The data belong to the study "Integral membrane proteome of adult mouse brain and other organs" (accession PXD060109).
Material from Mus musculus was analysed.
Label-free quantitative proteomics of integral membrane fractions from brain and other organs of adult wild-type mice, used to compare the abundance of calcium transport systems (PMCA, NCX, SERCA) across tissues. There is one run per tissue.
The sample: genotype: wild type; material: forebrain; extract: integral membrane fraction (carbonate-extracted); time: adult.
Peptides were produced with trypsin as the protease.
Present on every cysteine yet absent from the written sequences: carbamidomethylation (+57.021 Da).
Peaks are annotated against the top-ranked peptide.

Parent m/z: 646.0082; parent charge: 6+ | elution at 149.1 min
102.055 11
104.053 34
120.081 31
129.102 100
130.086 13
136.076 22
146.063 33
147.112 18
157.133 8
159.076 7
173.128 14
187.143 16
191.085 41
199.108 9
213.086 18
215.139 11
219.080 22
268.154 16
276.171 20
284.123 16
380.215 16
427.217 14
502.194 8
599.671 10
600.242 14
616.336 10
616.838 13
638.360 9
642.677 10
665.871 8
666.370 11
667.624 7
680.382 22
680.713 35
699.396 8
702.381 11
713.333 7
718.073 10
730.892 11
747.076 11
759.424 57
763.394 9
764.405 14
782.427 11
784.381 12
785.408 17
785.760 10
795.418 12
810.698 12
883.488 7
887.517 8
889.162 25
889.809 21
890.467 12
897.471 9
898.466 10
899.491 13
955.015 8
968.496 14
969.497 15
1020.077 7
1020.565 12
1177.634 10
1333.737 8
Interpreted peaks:
y1	147.112
y7	759.424
y7^2	380.215
y8	887.517
y11^2	638.360
y15^3	599.671
y16^3	642.677
y17^2	1020.077
y17^3	680.382
y18^3	718.073
y19^3	747.076
y20^2	1177.634
y23^3	889.162
b2	219.080
b5	502.194
y1-H2O	129.102
y1-NH3	130.086
y16-NH3^2	955.015
a2	191.085
PDA internal	284.123
PTID internal	427.217
PDAMNA internal	600.242
imm(E)	102.055
imm(M)	104.053
imm(F)	120.081
y17^3 M+1	680.713
Best match: MSPDAMNALFKPTIDSIIEHLRDLFQKPEVSTVK
Confidence in the match: 0.90
Mods: none
Chemical formula: C173H280N44O52S2
Calculated mass: 3870.0060 Da
Precursor error: -0.1 ppm
Share of listed intensity explained: 54%
Backbone bonds with an ion: 13 of 33
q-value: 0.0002
Protein: Heat shock 70 kDa protein 12A (Hspa12a, Q8K0U4)
Protein's organism: Mus musculus
Precursor neutral mass: 3870.006 Da
Order not shown by the fragments: M1-S2, P3-A5, M6-K11, P12-I14, H20-D23, L24-Q26, P28-V33